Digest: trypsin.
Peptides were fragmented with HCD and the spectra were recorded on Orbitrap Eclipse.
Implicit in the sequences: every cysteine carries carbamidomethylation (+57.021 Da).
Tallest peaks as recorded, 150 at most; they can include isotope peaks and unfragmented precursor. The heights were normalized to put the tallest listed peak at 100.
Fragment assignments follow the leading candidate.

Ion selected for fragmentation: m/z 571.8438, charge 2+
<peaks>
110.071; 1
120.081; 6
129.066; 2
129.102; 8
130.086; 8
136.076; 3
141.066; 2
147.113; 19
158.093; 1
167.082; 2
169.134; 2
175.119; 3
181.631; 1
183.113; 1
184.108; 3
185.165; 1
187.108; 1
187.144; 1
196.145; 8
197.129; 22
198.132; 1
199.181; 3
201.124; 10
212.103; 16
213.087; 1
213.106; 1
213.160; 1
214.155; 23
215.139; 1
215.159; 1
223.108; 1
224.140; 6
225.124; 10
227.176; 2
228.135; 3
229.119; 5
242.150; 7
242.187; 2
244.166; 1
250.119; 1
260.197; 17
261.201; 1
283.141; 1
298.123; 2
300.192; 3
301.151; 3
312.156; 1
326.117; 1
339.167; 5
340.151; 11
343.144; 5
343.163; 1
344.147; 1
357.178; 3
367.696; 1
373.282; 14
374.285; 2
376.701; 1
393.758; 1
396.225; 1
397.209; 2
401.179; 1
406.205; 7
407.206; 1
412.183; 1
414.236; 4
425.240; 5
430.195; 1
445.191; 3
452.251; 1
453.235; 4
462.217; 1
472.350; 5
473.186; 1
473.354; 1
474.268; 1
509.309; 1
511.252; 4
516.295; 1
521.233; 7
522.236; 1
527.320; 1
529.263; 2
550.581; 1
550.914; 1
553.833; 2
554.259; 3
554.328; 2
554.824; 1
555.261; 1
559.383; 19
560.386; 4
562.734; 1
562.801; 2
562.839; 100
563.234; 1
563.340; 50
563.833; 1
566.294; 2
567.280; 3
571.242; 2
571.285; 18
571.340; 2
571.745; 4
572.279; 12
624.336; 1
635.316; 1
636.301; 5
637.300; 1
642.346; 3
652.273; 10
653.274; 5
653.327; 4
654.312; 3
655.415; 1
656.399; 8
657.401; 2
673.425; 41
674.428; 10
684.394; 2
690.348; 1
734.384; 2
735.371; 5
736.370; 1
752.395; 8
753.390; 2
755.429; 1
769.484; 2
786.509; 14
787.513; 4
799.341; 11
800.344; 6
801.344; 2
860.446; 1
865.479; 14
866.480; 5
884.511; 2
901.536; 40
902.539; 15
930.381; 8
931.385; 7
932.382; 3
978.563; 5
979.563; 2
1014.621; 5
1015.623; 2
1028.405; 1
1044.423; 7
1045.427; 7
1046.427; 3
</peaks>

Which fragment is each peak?
129.102: y1-H2O
130.086: y1-NH3
147.113: y1
185.165: internal VL-CO
187.108: internal SV
199.181: internal LL-CO
201.124: internal LD-CO
213.160: internal VL
214.155: a2
215.159: a2 M+1
224.140: b2-H2O
225.124: b2-NH3
227.176: internal LL
228.135: internal LN
229.119: internal LD
242.150: b2
242.187: y2-H2O
260.197: y2
261.201: y2 M+1
283.141: internal NSV-H2O
300.192: internal SVL
301.151: internal NSV
339.167: b3-H2O
340.151: b3-NH3
343.163: internal DLN
357.178: b3
373.282: y3
374.285: y3 M+1
393.758: y7 2+
414.236: internal LNSV
430.195: internal DLNS
452.251: b4-H2O
453.235: b4-NH3
472.350: y4
473.354: y4 M+1
559.383: y5
560.386: y5 M+1
562.839: prec-H2O 2+
563.340: prec-H2O 2+ M+1
566.294: b5-H2O
567.280: b5-NH3
653.327: b6-H2O
654.312: b6-NH3
655.415: y6-H2O
656.399: y6-NH3
657.401: y6-NH3 M+1
673.425: y6
674.428: y6 M+1
752.395: b7-H2O
769.484: y7-NH3
786.509: y7
787.513: y7 M+1
865.479: b8-H2O
866.480: b8-H2O M+1
884.511: y8-NH3
901.536: y8
902.539: y8 M+1
978.563: b9-H2O
979.563: b9-H2O M+1
1014.621: y9
1015.623: y9 M+1

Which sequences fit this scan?
1) QLDLNSVLLK [0.99]

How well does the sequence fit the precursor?
The expected m/z is 571.8426, making the error +2.1 ppm.